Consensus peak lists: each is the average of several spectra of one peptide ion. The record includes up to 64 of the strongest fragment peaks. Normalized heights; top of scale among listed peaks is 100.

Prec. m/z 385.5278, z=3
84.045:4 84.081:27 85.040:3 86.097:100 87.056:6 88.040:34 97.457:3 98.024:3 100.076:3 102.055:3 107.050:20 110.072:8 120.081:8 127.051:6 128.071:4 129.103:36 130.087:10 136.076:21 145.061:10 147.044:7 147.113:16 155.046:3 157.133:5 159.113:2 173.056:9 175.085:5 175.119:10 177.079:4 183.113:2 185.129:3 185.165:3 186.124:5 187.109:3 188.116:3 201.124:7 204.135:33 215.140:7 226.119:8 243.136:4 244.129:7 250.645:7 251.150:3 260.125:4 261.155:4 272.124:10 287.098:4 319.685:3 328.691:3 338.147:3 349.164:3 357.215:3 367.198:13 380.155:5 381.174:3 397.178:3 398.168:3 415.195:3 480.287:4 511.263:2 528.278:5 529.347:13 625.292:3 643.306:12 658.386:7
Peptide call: DGNKLDLY(diox)GK
Confidence: 0.99
Intensity explained: 61%
Order taken from the database: D1-G2, L7-Y8
Assigned peaks: 84.081 imm. K-NH3 | 86.097 imm. L/I | 87.056 imm. N | 88.040 a1 | 129.103 y1-H2O | 130.087 y1-NH3 | 136.076 imm. Y | 145.061 a2 | 147.113 y1 | 155.046 b2-H2O | 173.056 b2 | 186.124 y2-H2O | 187.109 y2-NH3 | 204.135 y2 | 287.098 b3 | 357.215 internal KLD | 381.174 y3-H2O | 398.168 b4-NH3 | 415.195 b4 | 528.278 b5 | 625.292 b6-H2O | 643.306 b6

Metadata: Origin (species): Escherichia coli. The experiment used HCD for fragmentation.